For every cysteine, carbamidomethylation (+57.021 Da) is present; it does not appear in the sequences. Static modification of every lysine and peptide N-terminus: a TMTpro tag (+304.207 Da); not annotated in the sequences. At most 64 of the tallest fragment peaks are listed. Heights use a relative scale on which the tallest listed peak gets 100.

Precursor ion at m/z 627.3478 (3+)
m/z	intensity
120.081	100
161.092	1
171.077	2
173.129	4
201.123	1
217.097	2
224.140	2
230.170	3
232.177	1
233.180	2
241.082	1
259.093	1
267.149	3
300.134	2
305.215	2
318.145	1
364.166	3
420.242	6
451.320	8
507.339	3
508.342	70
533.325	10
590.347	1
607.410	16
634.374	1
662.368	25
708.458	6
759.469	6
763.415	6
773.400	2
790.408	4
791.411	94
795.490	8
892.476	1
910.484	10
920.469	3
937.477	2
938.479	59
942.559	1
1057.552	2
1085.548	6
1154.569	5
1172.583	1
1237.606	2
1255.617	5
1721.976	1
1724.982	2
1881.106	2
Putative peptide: DLEEFFSTVGK [near certain, 99%]
Precursor mass error: -0.5 ppm
Intensity explained: 90%
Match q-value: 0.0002
Source protein: RNA-binding protein 39 (Rbm39, Q5BJP4)
Protein positions: 168-178
Labelled peaks: 120.08 imm F | 173.13 int. TV-CO | 201.12 int. TV | 241.08 int. EE-H2O | 259.09 int. EE | 305.22 intact tag | 420.24 b1 | 451.32 y1 | 508.34 y2 | 533.33 b2 | 607.41 y3 | 634.37 a3 | 662.37 b3 | 708.46 y4 | 763.42 a4 | 773.40 b4-H2O | 791.41 b4 | 795.49 y5 | 910.48 a5 | 920.47 b5-H2O | 938.48 b5 | 942.56 y6 | 1057.55 a6 | 1085.55 b6 | 1154.57 b7-H2O | 1172.58 b7 | 1255.62 b8-H2O

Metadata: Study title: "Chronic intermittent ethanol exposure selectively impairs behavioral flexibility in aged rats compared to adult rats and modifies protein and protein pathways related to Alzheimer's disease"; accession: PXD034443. Organism: Rattus norvegicus. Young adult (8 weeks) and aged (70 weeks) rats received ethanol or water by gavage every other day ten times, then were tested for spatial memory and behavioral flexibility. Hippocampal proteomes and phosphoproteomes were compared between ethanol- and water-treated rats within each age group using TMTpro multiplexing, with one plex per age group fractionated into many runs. Recorded for this sample: material: hippocampus; time: aged (70 weeks old at start); tmt mix: ethanol gavage and water gavage rats; fraction: 6. The proteins were cleaved with trypsin. Spectra were acquired on Q Exactive HF.